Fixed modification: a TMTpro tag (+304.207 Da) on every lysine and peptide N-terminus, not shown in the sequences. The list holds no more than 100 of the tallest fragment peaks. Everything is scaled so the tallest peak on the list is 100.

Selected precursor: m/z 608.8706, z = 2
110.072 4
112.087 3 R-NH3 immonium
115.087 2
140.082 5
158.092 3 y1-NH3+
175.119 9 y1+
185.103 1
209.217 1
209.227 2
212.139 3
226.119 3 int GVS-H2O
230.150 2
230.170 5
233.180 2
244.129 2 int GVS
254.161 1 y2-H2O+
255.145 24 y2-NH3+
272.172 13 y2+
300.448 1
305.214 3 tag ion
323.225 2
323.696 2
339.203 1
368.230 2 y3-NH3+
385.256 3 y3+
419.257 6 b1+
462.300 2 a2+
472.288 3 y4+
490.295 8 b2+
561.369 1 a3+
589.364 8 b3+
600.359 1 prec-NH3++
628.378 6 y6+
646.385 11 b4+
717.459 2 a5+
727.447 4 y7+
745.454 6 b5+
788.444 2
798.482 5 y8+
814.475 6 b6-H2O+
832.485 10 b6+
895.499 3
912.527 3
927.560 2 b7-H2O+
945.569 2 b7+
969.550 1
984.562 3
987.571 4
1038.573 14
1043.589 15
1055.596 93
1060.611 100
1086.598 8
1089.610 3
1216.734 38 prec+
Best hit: NAVGVSLPR (99%)
Modified residues: only the fixed ones | Calculated monoisotopic mass: 1215.7260 Da | Cleavages seen: 8 of 8 | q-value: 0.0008 | Observed mass: 1215.727 Da

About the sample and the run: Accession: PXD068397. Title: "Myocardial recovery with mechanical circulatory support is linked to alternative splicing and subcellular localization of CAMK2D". Species sampled: Homo sapiens. Digestion was done with trypsin. What were the spectra measured on? Q Exactive HF-X. Peaks come from MaxQuant's processed lists, in which most multiply charged fragments are given as 1+.